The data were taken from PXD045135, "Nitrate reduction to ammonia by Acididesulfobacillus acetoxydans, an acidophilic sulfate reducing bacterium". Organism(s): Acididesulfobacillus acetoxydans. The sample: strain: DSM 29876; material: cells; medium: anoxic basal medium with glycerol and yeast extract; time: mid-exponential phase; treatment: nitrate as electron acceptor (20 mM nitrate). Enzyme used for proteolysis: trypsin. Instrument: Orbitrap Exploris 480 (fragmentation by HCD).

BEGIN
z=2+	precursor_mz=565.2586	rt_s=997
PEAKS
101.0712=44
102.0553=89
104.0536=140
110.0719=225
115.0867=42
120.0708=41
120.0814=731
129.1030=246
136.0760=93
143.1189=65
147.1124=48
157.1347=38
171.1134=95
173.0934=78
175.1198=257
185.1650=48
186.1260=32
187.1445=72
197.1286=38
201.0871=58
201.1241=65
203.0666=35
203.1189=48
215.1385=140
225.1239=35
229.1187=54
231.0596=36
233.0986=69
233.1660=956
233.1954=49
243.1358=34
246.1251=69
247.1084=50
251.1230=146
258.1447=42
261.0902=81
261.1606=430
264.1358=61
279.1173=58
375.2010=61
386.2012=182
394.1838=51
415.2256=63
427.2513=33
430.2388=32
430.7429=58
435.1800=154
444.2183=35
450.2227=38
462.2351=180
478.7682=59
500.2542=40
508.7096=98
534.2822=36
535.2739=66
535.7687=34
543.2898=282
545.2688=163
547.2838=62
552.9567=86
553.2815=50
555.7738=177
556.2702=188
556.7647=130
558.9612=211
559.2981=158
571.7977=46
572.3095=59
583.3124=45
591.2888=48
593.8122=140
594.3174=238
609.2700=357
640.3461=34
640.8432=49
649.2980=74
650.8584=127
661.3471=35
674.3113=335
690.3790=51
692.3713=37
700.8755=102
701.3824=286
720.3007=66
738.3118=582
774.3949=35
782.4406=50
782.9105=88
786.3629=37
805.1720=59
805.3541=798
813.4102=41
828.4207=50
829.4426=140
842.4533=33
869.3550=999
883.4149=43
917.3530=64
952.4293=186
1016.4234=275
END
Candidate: LFMEM(ox)SAER, probability 0.99
Error: +7.3 ppm
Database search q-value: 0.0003
Organism: Acididesulfobacillus acetoxydans
Peak identities: 102.0553 is immonium E, 104.0536 is immonium M, 120.0814 is immonium F, 173.0934 is internal AE-CO, 175.1198 is y1, 201.0871 is internal AE, 233.0986 is internal ME-CO, 233.1660 is a2, 251.1230 is internal FM-CO, 261.0902 is internal ME, 261.1606 is b2, 279.1173 is internal FM, 375.2010 is y3, 435.1800 is y7^2, 444.2183 is y4-H2O, 462.2351 is y4, 508.7096 is y8^2, 545.2688 is y5-CH4SO, 609.2700 is y5, 674.3113 is y6-CH4SO, 720.3007 is y6-H2O, 738.3118 is y6, 805.3541 is y7-CH4SO, 869.3550 is y7, 952.4293 is y8-CH4SO, 1016.4234 is y8